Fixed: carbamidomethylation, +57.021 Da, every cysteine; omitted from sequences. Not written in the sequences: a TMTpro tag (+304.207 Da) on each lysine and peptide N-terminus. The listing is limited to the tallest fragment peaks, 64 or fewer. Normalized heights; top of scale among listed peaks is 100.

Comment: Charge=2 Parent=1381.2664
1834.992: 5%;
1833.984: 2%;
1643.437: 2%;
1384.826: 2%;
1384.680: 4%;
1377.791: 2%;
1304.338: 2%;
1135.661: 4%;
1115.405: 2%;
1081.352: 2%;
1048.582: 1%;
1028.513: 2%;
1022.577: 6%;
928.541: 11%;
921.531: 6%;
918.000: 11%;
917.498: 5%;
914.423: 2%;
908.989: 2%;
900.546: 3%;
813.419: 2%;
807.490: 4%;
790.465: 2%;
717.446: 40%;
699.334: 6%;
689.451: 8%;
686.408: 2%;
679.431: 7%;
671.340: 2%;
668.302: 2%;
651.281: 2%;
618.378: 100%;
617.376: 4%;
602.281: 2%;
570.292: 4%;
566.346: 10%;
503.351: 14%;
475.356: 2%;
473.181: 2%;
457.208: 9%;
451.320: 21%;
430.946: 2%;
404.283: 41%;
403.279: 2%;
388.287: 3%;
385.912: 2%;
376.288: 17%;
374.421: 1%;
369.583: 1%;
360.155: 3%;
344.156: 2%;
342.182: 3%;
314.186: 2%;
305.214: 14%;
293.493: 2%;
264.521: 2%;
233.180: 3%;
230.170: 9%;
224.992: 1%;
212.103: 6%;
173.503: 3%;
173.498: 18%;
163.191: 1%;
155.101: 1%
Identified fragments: 451.320 y1 | 566.346 y2 | 679.431 y3 | 807.490 y4 | 921.531 y5 | 1022.577 y6 | 1135.661 y7 | 1377.791 y9 | 1833.984 y13 | 917.498 y13²⁺ | 404.283 b1 | 503.351 b2 | 618.378 b3 | 717.446 b4 | 928.541 b6 | 790.465 y4-NH3 | 908.989 y13-NH3²⁺ | 376.288 a1 | 475.356 a2 | 689.451 a4 | 900.546 a6 | 212.103 int(PN) | 342.182 int(PPF) | 344.156 int(TNQ) | 360.155 int(PFD) | 457.208 int(PPFD) | 570.292 int(PPFDL) | 602.281 int(PFDLE) | 668.302 int(PNPPFD) | 699.334 int(PPFDLE) | 305.214 tag ion | 918.000 y13²⁺ iso1 | 1834.992 y13 iso1
Top candidate: VVDVPNPPFDLELTNQLDK (99%)
Modified residues: only the fixed ones | Chemical formula: C113[13C]14H203N25[15N]4O38 | Monoisotopic mass: 2760.5195 Da | Error: -0.5 ppm | Matched intensity: 82% | Bond coverage: 13 of 18 | Order not shown by the fragments: P5-N6, P7-D10, L11-E12

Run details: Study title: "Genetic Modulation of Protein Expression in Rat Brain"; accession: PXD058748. Sample from Rattus norvegicus. Sample details: material: whole brain. The protease here was trypsin. Run on Orbitrap Fusion, fragmented with HCD.